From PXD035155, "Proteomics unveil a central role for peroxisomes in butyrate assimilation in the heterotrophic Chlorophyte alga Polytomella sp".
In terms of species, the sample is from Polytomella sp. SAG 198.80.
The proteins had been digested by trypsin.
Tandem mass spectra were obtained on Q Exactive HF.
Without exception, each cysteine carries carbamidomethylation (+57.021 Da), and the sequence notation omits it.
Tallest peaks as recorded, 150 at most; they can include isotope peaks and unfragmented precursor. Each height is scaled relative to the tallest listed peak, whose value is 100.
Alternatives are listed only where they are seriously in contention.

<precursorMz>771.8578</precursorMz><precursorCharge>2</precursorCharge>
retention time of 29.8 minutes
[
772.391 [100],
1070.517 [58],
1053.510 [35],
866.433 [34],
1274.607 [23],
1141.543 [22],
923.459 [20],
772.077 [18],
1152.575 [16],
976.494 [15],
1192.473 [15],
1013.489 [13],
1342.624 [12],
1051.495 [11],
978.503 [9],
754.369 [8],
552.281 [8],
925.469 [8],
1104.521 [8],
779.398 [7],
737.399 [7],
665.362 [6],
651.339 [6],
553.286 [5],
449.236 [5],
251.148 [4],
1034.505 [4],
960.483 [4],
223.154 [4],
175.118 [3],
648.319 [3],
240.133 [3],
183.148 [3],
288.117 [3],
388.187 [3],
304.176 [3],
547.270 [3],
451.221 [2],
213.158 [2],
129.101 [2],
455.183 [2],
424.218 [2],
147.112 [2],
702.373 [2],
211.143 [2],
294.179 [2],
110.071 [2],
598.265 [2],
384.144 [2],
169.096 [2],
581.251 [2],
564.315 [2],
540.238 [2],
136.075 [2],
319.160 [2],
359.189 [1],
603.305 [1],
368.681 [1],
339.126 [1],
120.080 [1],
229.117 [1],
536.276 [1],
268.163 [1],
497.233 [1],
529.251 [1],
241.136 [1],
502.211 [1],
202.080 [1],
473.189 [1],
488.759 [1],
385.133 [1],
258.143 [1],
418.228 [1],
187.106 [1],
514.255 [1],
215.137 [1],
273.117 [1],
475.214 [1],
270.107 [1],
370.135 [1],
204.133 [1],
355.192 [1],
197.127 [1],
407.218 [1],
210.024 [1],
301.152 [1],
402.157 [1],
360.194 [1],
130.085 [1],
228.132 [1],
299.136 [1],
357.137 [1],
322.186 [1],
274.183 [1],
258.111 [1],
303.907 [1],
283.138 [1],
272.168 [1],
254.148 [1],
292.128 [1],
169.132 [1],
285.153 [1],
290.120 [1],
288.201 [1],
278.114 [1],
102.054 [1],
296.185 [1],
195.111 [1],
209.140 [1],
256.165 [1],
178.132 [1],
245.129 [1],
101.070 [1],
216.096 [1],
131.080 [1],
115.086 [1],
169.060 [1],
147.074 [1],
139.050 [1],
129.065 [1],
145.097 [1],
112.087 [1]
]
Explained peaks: immonium Q (101.070); a1 (102.054); immonium R-17 (112.087); immonium F (120.080); AG internal (129.065); y1 (175.118); SN internal (202.080); SQ internal (216.096); b3-18 (270.107); ASN internal (273.117); b3 (288.117); GFS internal (292.128); b4-18 (384.144); b4-17 (385.133); b4 (402.157); y3 (451.221); b5-18 (455.183); b5 (473.189); y4 (564.315); y5 (651.339); y6 (779.398); y7 (866.433); y8 (1013.489); y9 (1070.517); y10 (1141.543); y12 (1342.624)
Peptide candidates:
- EASNAGFSQSLFER (prob. 99%)
Modifications: none
Molecular formula: C66H99N19O24
Calculated monoisotopic mass: 1541.7110 Da
Precursor mass error: -6.5 ppm
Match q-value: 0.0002
Protein: Upf1 domain-containing protein (PPAR00522_LOCUS6496, A0A7S0YDA7)
Measured neutral mass: 1541.701 Da
Order not shown by the fragments: E1-A2, F12-E13